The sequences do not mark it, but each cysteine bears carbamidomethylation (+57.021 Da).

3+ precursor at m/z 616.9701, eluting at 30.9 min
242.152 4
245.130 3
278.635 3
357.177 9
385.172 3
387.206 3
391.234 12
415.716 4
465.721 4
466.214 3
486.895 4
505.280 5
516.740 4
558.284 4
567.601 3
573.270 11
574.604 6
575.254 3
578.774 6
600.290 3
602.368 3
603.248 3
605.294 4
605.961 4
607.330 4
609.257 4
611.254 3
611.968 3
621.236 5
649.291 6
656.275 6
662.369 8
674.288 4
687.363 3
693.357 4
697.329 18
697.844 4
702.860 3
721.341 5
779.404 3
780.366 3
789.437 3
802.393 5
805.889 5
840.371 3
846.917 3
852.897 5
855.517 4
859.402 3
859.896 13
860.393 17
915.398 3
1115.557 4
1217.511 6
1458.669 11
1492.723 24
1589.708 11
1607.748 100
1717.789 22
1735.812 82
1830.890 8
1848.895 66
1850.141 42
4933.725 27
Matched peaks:
391.23	y3+
505.28	y4+
693.36	y6+
415.72	y7++
1115.56	y9+
558.28	y9++
697.33	y11++
1492.72	y12+
1607.75	y13+
1735.81	y14+
242.15	b2+
357.18	b3+
578.77	b9++
1458.67	b12+
1717.79	y14-H2O+
859.40	y14-H2O++
859.90	y14-NH3++
1848.90	p+
245.13	PF internal
860.39	y14-NH3++ isotope
Top hit: IQDVYDREHSTNPFK (confidence 99%)
Mods: none | Chemical formula: C81H121N23O27 | Mass error: +4.5 ppm | Share of listed intensity explained: 62% | Measured neutral mass: 1847.888 Da

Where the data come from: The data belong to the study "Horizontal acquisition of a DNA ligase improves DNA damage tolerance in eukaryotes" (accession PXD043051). The sample was taken from Adineta vaga. The sample was digested using trypsin. Run on timsTOF Pro.